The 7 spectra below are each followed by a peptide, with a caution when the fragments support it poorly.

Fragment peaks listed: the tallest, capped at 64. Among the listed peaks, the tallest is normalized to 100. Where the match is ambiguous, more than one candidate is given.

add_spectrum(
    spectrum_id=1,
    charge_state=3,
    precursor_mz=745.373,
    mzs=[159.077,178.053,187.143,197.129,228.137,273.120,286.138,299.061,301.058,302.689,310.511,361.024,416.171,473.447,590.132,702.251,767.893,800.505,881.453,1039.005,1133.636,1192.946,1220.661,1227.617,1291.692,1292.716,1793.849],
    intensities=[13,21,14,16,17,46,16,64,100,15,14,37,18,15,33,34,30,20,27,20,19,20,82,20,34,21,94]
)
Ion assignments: b2 = 159.077, b3 = 273.120, internal AVD = 286.138, y14 2+ = 767.893, y7 = 800.505, y17 2+ = 881.453, y10 = 1133.636, y11 = 1220.661, y12 = 1291.692
Putative IDs:
  GTNAEGAVDQASFDAGIANIK[Carbamidomethyl]K: 0.30

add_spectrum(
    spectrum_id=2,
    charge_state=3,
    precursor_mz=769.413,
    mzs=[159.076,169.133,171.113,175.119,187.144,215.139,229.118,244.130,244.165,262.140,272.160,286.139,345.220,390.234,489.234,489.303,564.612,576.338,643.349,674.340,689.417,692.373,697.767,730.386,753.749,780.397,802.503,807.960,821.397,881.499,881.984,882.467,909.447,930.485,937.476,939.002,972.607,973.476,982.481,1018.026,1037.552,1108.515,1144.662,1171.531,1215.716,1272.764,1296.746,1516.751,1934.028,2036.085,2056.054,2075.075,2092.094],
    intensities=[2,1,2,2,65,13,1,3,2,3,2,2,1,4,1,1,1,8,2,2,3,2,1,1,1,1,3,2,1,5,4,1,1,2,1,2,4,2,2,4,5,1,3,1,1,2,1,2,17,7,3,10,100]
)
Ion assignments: internal GT = 159.076, internal LG = 171.113, a2 = 187.144, b2 = 215.139, y2-H2O = 244.130, a3 = 244.165, y2 = 262.140, b3 = 272.160, y3 = 390.234, y4 = 489.303, y5 = 576.338, y6 = 689.417, y7 = 802.503, y14 2+ = 807.960, y15 2+ = 881.499, y16-NH3 2+ = 930.485, y16 2+ = 939.002, y9 = 972.607, y18 2+ = 1018.026, y19-H2O 2+ = 1037.552, y10 = 1144.662, y11 = 1272.764, y17 = 1934.028, y19-NH3 = 2075.075, y19 = 2092.094
Putative IDs:
  TLGTGDFENVKD[Carbamidomethyl]GLLISVKDK: 0.70

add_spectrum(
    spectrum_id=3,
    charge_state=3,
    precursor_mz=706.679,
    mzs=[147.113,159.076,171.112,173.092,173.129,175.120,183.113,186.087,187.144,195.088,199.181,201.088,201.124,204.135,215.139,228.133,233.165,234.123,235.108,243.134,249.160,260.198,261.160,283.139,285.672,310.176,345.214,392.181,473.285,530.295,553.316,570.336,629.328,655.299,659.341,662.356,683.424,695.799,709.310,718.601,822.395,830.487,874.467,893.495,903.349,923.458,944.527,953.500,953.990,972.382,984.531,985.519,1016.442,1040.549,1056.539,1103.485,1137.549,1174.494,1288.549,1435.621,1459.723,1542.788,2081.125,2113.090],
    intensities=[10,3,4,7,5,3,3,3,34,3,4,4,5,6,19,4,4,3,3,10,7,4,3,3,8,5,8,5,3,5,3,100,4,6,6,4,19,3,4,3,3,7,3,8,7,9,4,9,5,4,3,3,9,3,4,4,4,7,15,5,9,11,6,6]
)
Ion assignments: internal SA = 159.076, a2 = 173.129, y1 = 175.120, b2-H2O = 183.113, internal AN = 186.087, b2 = 201.124, internal NL = 228.133, internal FL-CO = 233.165, internal FL = 261.160, internal PAN = 283.139, y5 2+ = 285.672, y4 = 473.285, y5-NH3 = 553.316, y5 = 570.336, y6 = 683.424, b12-H2O 2+ = 709.310, y7 = 830.487, b7 = 903.349, y8 = 944.527, b8 = 1016.442, b9 = 1103.485, b10 = 1174.494, b11 = 1288.549, b12 = 1435.621
Putative IDs:
  ISYDHDD[Carbamidomethyl]LSANFLPANLR: 0.20
  ISYD[Carbamidomethyl]HDDLSANFLPANLR: 0.20
  ISYDHD[Carbamidomethyl]DLSANFLPANLR: 0.20
  ISYDH[Carbamidomethyl]DDLSANFLPANLR: 0.20

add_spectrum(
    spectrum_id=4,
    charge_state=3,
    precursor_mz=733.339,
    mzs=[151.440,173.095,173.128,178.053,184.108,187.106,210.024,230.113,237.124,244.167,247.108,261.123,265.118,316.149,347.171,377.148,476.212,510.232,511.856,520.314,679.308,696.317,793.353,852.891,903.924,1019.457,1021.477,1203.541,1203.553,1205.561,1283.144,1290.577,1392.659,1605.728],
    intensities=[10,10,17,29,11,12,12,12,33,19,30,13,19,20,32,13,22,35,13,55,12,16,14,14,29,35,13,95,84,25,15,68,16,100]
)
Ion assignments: b3 = 230.113, internal TY-CO = 237.124, internal TY-H2O = 247.108, internal TY = 265.118, internal TVD = 316.149, b5-H2O = 476.212, y8 2+ = 510.232, y5 = 679.308, y12 2+ = 696.317, y6 = 793.353, y15 2+ = 852.891, y8 = 1019.457, y10 = 1203.541, y11 = 1290.577, y14 = 1605.728
Putative IDs:
  AGTYTVDVTSPSPENC[Carbamidomethyl]TS[Formyl]RK: 0.20
  AGTYTVDVTSPSPENC[Carbamidomethyl]T[Formyl]SRK: 0.20

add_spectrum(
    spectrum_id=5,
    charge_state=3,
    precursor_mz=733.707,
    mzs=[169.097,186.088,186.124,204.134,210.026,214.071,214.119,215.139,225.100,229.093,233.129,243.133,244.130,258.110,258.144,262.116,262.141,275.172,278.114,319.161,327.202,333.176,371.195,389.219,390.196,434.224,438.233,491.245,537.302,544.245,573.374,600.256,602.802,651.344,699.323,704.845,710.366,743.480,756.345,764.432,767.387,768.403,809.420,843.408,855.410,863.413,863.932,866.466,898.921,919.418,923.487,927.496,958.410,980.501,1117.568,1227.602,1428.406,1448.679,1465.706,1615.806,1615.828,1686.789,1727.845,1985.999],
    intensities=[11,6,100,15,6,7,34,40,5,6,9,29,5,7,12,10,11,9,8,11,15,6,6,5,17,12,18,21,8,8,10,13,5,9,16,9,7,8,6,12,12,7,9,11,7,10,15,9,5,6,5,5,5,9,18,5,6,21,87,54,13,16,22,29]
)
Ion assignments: a2 = 186.124, b2 = 214.119, y2-NH3 = 258.144, y2 = 275.172, b3 = 327.202, internal LEQ = 371.195, internal PYK = 389.219, y3 = 438.233, y4 = 537.302, y5 = 651.344, y6 = 764.432, y13-NH3 2+ = 863.932, y7 = 927.496, y9 = 1227.602, y12 = 1615.806, y15 = 1985.999
Putative IDs:
  NVLEQPYKD[Carbamidomethyl]QYLNVYQK: 0.70

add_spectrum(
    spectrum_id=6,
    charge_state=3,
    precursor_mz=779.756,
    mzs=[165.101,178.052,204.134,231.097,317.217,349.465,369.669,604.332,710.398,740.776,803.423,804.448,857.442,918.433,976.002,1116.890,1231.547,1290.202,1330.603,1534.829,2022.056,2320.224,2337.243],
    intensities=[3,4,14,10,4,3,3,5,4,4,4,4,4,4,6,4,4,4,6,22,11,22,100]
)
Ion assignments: y2 = 204.134, y3 = 317.217, b10 2+ = 604.332, b12 2+ = 710.398, y9 = 803.423, b13 = 1534.829, prec = 2337.243
Putative IDs:
  QRPREEVALQVIN[Deamidated]GATGEALGK: 0.60

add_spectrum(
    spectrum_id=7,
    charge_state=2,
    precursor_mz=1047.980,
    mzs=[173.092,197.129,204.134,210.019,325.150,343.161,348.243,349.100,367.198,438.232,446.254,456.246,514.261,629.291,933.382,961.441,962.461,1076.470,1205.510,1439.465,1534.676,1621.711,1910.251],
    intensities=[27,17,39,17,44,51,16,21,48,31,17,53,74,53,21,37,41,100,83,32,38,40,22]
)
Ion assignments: b2 = 173.092, y2 = 204.134, b4-H2O = 343.161, y3 = 367.198, b5-H2O = 456.246, y4 = 514.261, y5 = 629.291, y8 = 961.441, y9 = 1076.470, y10 = 1205.510, y13 = 1534.676, y14 = 1621.711
Putative IDs:
  TASTLSTDIEN[Deamidated]ANFDFYGK: 0.98

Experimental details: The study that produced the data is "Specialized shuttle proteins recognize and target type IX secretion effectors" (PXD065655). The sample material stems from Flavobacterium johnsoniae. The study asks which PorP/SprF-like shuttle proteins recognize Type B C-terminal domains (CTDs) of type IX secretion substrates in Flavobacterium johnsoniae. Strains producing sfGFP fused to various CTDs, or periplasmic sfGFP as a control, were cross-linked and anti-GFP pull-downs were analysed by label-free quantitative proteomics, with three biological replicates each injected three times. Proteolysis: trypsin. These spectra were measured on Q Exactive Plus. Peaks come from MaxQuant's processed lists, in which most multiply charged fragments are given as 1+.